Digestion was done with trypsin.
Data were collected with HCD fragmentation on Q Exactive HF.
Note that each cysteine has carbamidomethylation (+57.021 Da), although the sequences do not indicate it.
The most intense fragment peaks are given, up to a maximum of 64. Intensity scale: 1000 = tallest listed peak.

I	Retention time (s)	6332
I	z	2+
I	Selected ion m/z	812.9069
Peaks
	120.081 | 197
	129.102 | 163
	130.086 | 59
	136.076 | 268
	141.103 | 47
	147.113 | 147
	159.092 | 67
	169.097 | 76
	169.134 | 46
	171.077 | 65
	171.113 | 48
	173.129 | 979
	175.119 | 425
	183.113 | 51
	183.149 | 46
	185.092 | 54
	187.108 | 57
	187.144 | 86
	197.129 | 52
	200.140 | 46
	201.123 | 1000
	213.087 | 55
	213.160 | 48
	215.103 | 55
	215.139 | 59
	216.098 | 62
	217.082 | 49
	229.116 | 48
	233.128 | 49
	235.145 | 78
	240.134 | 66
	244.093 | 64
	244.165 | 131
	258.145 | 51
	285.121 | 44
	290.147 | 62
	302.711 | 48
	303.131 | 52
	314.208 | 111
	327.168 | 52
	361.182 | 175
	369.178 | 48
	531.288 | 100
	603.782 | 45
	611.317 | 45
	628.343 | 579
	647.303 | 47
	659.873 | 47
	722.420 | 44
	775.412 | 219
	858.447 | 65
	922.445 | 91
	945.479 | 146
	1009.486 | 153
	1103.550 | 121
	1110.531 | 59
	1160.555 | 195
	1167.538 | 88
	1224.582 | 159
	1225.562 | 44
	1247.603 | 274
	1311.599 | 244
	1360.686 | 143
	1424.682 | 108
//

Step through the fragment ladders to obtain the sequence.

The precursor m/z of 812.9069 at charge 2+ translates to a neutral mass of 1623.799 Da.

Take water plus a proton (19.018) as the start and read the y series from the C-terminus:
y1 175.119: +156.101 = R
y2 290.147: +115.028 = D
y3 361.182: +71.035 = A
y5 531.288: +170.106 = perhaps A + V, or G + L/I (order unknown)
y6 628.343: +97.055 = P
y7 775.412: +147.069 = F
y8 922.445: +147.033 = M(+15.99)
y9 1009.486: +87.041 = S
y10 1110.531: +101.045 = T
y11 1167.538: +57.007 = G
y13 1311.599: +144.061 = perhaps G + S (order unknown)
y14 1424.682: +113.083 = L/I
What remains between the final y ion and the whole peptide (MH+)? 200.12 = perhaps L/I + S, or T + V (order unknown)

The b ladder begins at 1.007 (a proton) and is read from the N-terminus:
b2 201.123: +200.116 = perhaps L/I + S, or T + V (order unknown)
b3 314.208: +113.085 = L/I

From these steps alone: {200.116}L{144.061}GTSM(ox)FP{170.106}ADR. Read L as L or I.

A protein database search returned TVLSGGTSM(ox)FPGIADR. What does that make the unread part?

200.116 Da is TV, whose residues add up to 200.116.
144.061 Da is SG, whose residues add up to 144.053.
170.106 Da is GI, whose residues add up to 170.106.
Its calculated mass is 1623.793 Da, and the precursor gives 1623.799.

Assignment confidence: 0.99
Marked peaks:
y1	175.119
y2	290.147
y3	361.182
y5	531.288
y6	628.343
y7	775.412
y8	922.445
y9	1009.486
y10	1110.531
y11	1167.538
y12	1224.582
y13	1311.599
y14	1424.682
b2	201.123
b3	314.208
y6-17	611.317
y8-64	858.447
y9-64	945.479
y11-64	1103.550
y12-18(2+)	603.782
y13-64	1247.603
y13-18(2+)	647.303
y14-64	1360.686
b2-18	183.113
a2	173.129
internal GI	171.113
internal VL	213.160
internal GGT	216.098
internal LSG-18	240.134
internal LSG	258.145
internal SGGT	303.131
immonium F	120.081